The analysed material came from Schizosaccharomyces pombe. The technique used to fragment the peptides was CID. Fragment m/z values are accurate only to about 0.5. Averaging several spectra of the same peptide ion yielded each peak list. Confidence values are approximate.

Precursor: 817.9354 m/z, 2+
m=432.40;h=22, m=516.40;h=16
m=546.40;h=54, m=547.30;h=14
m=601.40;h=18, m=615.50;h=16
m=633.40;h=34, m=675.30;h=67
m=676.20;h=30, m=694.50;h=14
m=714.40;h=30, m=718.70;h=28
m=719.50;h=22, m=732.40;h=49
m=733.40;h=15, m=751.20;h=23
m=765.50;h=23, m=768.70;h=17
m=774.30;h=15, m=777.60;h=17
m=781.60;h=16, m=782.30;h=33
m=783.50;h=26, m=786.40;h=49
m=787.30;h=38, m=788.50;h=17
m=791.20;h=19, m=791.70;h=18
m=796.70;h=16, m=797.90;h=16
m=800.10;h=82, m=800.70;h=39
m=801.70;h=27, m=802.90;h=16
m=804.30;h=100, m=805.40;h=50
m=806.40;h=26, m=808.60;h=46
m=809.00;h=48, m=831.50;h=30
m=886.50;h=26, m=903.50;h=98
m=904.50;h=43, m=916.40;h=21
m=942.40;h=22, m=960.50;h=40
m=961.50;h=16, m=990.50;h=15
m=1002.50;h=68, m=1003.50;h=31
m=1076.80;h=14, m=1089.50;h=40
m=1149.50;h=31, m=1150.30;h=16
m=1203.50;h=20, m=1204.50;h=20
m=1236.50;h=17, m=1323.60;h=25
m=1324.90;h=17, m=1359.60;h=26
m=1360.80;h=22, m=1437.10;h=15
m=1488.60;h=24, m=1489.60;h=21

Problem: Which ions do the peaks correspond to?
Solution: 804.30 (y7) | 903.50 (y8) | 1002.50 (y9) | 675.30 (y6) | 546.40 (y5) | 805.40 (y7 13C) | 732.40 (b7) | 809.00 (precursor-H2O²⁺) | 904.50 (y8 13C) | 1089.50 (b10) | 960.50 (b9) | 633.40 (b6) | 1149.50 (y10) | 1003.50 (y9 13C) | 676.20 (y6 13C) | 831.50 (b8) | 714.40 (b7-H2O) | 1359.60 (b13) | 1323.60 (y12) | 1488.60 (b14) | 1489.60 (b14 13C) | 1203.50 (b11) | 1236.50 (y11) | 961.50 (b9 13C) | 1150.30 (y10 13C) | 733.40 (b7 13C) | 547.30 (y5 13C)

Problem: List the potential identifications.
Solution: VVISSFVVEENGVEK
Probability correct: 99%

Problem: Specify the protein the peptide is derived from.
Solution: Putative pyridoxal kinase C6F6.11c (SPAC6F6.11c, O14242), residues 179 to 193.

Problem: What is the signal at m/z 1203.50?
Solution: m/z 1203.50 is labelled b11, which refers to the first 11 residues (VVISSFVVEEN), charge 1+.